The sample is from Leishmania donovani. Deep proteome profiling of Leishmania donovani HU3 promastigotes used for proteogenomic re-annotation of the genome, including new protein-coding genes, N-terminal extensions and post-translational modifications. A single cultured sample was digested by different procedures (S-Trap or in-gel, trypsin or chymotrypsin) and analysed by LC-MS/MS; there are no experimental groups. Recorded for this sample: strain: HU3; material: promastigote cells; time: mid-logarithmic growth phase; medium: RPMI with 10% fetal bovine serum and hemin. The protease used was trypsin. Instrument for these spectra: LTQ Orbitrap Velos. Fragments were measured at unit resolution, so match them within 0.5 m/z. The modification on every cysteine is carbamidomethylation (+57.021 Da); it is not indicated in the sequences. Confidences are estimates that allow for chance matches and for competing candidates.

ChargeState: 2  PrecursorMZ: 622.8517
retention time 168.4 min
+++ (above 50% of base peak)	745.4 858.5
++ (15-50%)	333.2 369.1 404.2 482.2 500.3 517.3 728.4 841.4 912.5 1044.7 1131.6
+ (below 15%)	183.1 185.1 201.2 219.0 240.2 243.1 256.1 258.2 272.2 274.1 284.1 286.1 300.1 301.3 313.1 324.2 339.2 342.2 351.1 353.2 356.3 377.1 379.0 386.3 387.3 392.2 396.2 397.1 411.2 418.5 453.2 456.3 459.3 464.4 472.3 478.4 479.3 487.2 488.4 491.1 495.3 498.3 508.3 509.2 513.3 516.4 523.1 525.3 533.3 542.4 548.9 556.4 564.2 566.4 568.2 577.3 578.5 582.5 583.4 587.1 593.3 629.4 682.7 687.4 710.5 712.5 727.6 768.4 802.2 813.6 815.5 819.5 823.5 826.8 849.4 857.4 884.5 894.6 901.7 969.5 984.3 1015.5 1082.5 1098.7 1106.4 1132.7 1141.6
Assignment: ISWLEVLAGEK, 0.99
PTMs: none; Molecular formula: C58H93N13O17; Theoretical neutral mass: 1243.6812 Da; Explained intensity: 64%; Cleavages seen: 10 of 10; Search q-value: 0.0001
Peak labels: 183.1 -> b2-H2O, 201.2 -> b2, 258.2 -> y2-H2O, 333.2 -> y3, 369.1 -> b3-H2O, 387.3 -> b3, 404.2 -> y4, 472.3 -> a4, 482.2 -> b4-H2O, 500.3 -> b4, 517.3 -> y5, 629.4 -> b5, 710.5 -> b6-H2O, 728.4 -> b6, 745.4 -> y7, 823.5 -> b7-H2O, 841.4 -> b7, 858.5 -> y8, 894.6 -> b8-H2O, 912.5 -> b8, 969.5 -> b9, 1044.7 -> y9, 1098.7 -> b10, 1131.6 -> y10, 1132.7 -> y10 isotope